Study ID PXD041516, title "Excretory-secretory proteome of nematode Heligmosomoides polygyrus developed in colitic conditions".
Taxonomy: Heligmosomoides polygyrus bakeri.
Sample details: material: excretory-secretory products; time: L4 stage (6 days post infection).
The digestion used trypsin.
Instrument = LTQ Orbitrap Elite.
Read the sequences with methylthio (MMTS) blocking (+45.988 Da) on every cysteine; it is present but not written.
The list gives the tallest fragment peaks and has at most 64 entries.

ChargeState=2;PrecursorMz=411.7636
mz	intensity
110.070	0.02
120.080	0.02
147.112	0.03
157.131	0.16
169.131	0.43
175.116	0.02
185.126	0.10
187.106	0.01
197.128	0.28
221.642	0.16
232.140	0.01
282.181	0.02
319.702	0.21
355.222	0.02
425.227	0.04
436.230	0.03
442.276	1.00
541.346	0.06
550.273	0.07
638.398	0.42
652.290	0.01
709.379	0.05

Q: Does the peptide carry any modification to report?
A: No, none to report.

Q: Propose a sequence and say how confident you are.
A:
1) LAPVPLGR	confident, 99%

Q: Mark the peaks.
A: 157.13 a2, 175.12 y1, 185.13 b2, 197.13 int(PV), 221.64 y4²⁺, 232.14 y2, 282.18 b3, 319.70 y6²⁺, 355.22 y7²⁺, 442.28 y4, 541.35 y5, 638.40 y6

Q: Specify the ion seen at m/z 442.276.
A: At m/z 442.276 the ion is y4, which denotes the last 4 residues (PLGR), charge 1+.

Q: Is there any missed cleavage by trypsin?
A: Count: 0.

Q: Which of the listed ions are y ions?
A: y1, y2, y4, y5, y6 and y7.